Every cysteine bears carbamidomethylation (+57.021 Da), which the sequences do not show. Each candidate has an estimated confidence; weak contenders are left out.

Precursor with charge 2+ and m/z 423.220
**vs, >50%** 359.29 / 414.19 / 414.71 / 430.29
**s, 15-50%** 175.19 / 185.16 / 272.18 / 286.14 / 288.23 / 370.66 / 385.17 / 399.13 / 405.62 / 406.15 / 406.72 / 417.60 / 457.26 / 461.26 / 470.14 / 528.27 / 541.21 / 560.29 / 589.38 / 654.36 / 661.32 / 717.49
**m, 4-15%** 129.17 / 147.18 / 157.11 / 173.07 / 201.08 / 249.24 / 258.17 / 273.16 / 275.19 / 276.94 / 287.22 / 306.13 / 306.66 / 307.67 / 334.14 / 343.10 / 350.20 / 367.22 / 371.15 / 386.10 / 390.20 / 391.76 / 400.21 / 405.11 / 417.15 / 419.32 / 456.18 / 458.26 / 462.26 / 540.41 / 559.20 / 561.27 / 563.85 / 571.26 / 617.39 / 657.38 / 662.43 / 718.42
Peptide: DGLVADQK
Conf.: high
Mods: none
Formula: C35H60N10O14
Theoretical neutral mass: 844.4290 Da
Cleavages seen: 6 of 7
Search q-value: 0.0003
Species: Prymnesium parvum
Residues the ladder does not order: D1-G2
Assignments: 414.19 [prec-H2O++], 461.26 [y4+], 560.29 [y5+], 385.17 [b4+], 286.14 [b3+], 275.19 [y2+], 462.26 [y4+ 13C], 561.27 [y5+ 13C], 129.17 [y1-H2O+], 147.18 [y1+], 258.17 [a3+ or y2-NH3+], 390.20 [y3+], 571.26 [b6+], 456.18 [b5+], 173.07 [b2+], 367.22 [b4-H2O+], 386.10 [b4+ 13C]

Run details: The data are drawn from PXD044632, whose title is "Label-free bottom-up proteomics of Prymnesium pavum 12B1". Sample source (organism): Prymnesium parvum. Recorded for this sample: strain: 12B1; material: lyophilized cell pellet; extract: tryptic peptides (urea/SDS lysate). The digestion used trypsin. Run on Orbitrap Fusion, fragmented with CID. MS2 resolution: low (0.5 m/z tolerance).